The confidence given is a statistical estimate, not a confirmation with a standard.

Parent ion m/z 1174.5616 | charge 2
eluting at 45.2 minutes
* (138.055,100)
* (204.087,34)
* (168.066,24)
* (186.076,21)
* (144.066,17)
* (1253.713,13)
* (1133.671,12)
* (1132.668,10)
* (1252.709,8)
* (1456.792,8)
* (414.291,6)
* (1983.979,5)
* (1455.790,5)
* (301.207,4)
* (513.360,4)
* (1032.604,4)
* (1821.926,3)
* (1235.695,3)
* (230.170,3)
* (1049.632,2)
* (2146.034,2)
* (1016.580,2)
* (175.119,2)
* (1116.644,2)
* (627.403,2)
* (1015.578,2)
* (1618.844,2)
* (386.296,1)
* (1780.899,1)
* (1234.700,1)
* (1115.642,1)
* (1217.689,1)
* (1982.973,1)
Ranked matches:
1) [TMT6plex]-ALVN[Glycan:HexNAc4Hex3]FTR (prob. 90%)
Mods: a TMT 6/10/11-plex tag on the N-terminus and an N-glycan of composition HexNAc4Hex3 on N4
Monoisotopic mass: 2347.0992 Da
Precursor error: +4.0 ppm
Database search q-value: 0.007
Protein's organism: Mus musculus
Observed mass: 2347.109 Da
Stretches of unproven order: F5-T6
Peaks accounted for: HexNAc fragment at 138.055, HexNAc fragment at 144.066, HexNAc-2H2O at 168.066, y1 at 175.119, HexNAc-H2O at 186.076, HexNAc at 204.087, whole tag at 230.170, b1 at 301.207, a2 at 386.296, b2 at 414.291, b3 at 513.360, b4 at 627.403, Y0 at 1049.632, Y1 at 1252.709, Y2 at 1455.790, Y2 isotope at 1456.792

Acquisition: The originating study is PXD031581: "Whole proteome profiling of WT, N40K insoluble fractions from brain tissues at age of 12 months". Sample from Mus musculus. Sample conditions: run type: fraction series; material: hippocampus; time: 12 months of age; extract: RIPA-insoluble fraction (8 M urea, 2% SDS); tmt mix: wild type and N40K transgenic; fraction: 15. The proteins underwent trypsin digestion. The mass spectrometer used was Q Exactive HF, with HCD as the fragmentation method.